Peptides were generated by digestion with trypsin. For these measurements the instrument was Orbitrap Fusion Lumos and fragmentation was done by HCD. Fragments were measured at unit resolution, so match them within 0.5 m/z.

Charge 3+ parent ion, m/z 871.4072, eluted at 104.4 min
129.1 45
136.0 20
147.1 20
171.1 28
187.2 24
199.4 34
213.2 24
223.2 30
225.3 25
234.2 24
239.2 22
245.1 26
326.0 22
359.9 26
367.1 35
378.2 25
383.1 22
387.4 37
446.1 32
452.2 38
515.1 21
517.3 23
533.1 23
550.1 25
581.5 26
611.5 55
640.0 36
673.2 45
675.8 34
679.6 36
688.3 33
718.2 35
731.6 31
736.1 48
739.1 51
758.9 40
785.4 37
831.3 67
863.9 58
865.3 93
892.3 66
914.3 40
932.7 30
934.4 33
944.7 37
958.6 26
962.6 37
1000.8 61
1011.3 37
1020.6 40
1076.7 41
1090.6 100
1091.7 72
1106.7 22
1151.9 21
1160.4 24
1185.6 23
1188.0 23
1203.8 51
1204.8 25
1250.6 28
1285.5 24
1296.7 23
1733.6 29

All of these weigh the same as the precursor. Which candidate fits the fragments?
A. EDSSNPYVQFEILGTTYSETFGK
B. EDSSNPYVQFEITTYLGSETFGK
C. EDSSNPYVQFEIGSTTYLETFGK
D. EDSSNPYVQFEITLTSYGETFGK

Answer: A
In terms of matched b and y ions, the counts are 13 for A, 9 for B, 10 for C and 9 for D.

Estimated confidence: secure, 99%
Marked peaks:
| m/z | ion |
|---|---|
| 129.1 | y1-H2O |
| 136.0 | imm Y |
| 147.1 | y1 |
| 187.2 | y2-NH3 |
| 245.1 | b2 |
| 452.2 | y4 |
| 515.1 | b5-H2O |
| 517.3 | y9^2 |
| 533.1 | b5 |
| 581.5 | y5 |
| 640.0 | b11-H2O^2 |
| 831.3 | y7 |
| 892.3 | b8 |
| 932.7 | y8 |
| 1020.6 | b9 |
| 1090.6 | y10 |
| 1091.7 | y10 isotope |
| 1185.6 | y11-H2O |
| 1203.8 | y11 |
| 1204.8 | y11 isotope |
| 1296.7 | b11 |